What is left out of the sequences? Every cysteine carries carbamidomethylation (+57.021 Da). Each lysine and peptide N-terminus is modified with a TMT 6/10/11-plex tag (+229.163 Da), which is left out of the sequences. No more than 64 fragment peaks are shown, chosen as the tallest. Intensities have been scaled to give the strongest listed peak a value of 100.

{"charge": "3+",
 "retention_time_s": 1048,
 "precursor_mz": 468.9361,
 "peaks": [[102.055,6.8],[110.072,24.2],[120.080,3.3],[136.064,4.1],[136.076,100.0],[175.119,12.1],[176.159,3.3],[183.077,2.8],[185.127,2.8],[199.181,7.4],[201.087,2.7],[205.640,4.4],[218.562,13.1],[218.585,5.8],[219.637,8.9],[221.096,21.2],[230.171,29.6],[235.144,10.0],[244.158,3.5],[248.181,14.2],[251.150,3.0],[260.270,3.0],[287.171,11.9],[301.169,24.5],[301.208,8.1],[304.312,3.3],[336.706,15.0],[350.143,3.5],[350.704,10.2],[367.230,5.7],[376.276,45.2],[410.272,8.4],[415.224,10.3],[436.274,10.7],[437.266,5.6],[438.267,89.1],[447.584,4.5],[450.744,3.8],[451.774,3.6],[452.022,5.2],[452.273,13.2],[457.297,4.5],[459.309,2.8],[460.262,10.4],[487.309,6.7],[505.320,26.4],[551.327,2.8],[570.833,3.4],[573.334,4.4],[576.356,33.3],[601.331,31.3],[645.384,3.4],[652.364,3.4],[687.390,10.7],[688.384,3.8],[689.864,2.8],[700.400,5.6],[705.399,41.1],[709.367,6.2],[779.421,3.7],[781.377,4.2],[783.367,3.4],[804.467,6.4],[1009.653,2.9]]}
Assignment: AHYVEAEK [99%]
Mods: only the fixed ones | Formula: C58[13C]8H103N13[15N]2O18 | Error: +3.6 ppm | Measured neutral mass: 1403.786 Da
Fragment annotation: 102.055 (E immonium) | 110.072 (H immonium) | 136.076 (Y immonium) | 183.077 (int EA-H2O) | 201.087 (int EA) | 219.637 (b2^2+) | 230.171 (cleaved tag) | 244.158 (y2-H2O^2+) | 301.169 (b3^2+) | 301.208 (b1) | 350.704 (b4^2+) | 376.276 (y1) | 410.272 (a2) | 415.224 (b5^2+) | 438.267 (b2) | 450.744 (b6^2+) | 487.309 (y2-H2O) | 505.320 (y2) | 573.334 (a3) | 576.356 (y3) | 601.331 (b3) | 687.390 (y4-H2O) | 700.400 (b4) | 705.399 (y4) | 804.467 (y5)

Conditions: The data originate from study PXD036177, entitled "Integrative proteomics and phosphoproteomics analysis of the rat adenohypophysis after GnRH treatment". Sample species: Rattus norvegicus. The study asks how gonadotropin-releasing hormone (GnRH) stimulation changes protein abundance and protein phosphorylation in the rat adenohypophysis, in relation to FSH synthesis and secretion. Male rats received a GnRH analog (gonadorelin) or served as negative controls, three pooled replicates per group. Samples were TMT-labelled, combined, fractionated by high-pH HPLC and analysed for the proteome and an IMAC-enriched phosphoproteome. The protease used was trypsin. How were the spectra acquired? On Q Exactive HF, using HCD.